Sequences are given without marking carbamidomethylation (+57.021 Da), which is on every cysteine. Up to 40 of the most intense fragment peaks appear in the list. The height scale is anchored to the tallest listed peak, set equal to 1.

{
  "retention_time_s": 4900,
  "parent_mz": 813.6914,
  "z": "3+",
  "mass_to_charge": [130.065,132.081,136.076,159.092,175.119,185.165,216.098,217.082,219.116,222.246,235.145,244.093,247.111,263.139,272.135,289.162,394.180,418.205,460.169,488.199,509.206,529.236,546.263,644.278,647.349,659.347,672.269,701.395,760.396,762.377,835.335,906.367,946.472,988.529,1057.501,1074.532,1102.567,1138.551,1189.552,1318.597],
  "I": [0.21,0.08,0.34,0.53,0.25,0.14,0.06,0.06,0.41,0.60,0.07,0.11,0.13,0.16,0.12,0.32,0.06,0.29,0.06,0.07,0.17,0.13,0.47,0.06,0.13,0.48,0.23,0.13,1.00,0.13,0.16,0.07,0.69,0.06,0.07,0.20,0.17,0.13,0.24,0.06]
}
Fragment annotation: y1 at 175.119, y2 at 289.162, y3 at 418.205, y4 at 546.263, y5 at 659.347, y6 at 760.396, y7 at 946.472, y8 at 1074.532, y9 at 1189.552, y10 at 1318.597, b2 at 247.111, b3 at 394.180, b4 at 509.206, b5 at 672.269, b6 at 835.335, b7 at 906.367, y2-NH3 at 272.135, y4-NH3 at 529.236, y8-NH3 at 1057.501, a2 at 219.116, a5 at 644.278, int ASG at 216.098, int DQ at 244.093, imm Y at 136.076, imm W at 159.092
Assignment: M(ox)VFDYYASGAEDQWTLQENR (prob. 99%)
Error: +1.6 ppm
Explained intensity: 75%
Source protein: (S)-2-hydroxy-acid oxidase (KK1_014425, A0A151SW34)
Protein positions: 20-39
Residues the ladder does not order: M1-V2, S8-A10

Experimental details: The sample is from Cajanus cajan. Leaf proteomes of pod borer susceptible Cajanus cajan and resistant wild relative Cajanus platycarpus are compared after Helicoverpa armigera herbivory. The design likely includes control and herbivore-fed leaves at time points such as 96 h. Conditions of this sample: material: leaf. Digestion was done with trypsin. Instrument: Q Exactive HF.